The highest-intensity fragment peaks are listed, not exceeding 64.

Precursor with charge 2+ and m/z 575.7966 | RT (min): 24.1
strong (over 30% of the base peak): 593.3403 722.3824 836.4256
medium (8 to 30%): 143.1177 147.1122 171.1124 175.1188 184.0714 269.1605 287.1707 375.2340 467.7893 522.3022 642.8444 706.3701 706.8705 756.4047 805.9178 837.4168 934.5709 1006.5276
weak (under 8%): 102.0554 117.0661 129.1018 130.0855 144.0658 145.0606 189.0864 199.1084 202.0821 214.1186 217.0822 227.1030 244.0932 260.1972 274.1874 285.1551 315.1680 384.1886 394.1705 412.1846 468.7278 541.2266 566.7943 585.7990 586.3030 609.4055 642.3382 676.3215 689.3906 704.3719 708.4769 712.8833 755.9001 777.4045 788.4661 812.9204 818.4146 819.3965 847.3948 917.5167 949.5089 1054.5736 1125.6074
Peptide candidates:
1. GSGINEAFTVR 99%
Chemical formula: C49H79N15O17 | Share of listed intensity explained: 54% | Cleavages seen: 9 of 10 | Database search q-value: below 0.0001
Identified fragments: [(102.0554, "imm E"), (117.0661, "a2"), (145.0606, "b2"), (175.1188, "y1"), (184.0714, "b3-H2O"), (202.0821, "b3"), (244.0932, "int NE"), (274.1874, "y2"), (285.1551, "int GIN"), (287.1707, "a4"), (315.1680, "b4"), (375.2340, "y3"), (412.1846, "b5-NH3"), (522.3022, "y4"), (541.2266, "b6-NH3"), (566.7943, "parent-H2O²⁺"), (593.3403, "y5"), (704.3719, "y6-H2O"), (722.3824, "y6"), (818.4146, "y7-H2O"), (819.3965, "y7-NH3"), (836.4256, "y7"), (949.5089, "y8"), (1006.5276, "y9")]
Another precursor seems to contribute: LGEGNKAHEMVQGLLK, charge 3, m/z 575.31; its peaks: y1 147.1122, b2 171.1124, y2 260.1972, y7 788.4661, y8 917.5167, y9 1054.5736, y10 1125.6074

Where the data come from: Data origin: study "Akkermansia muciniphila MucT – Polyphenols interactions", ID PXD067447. The sample was prepared from Akkermansia muciniphila ATCC BAA-835. The sample: strain: MucT (ATCC BAA-835); material: cells; medium: basal medium; treatment: vehicle control; time: 21 h. Proteins were digested with trypsin. Tandem mass spectra were obtained on Orbitrap Exploris 480 by means of HCD fragmentation.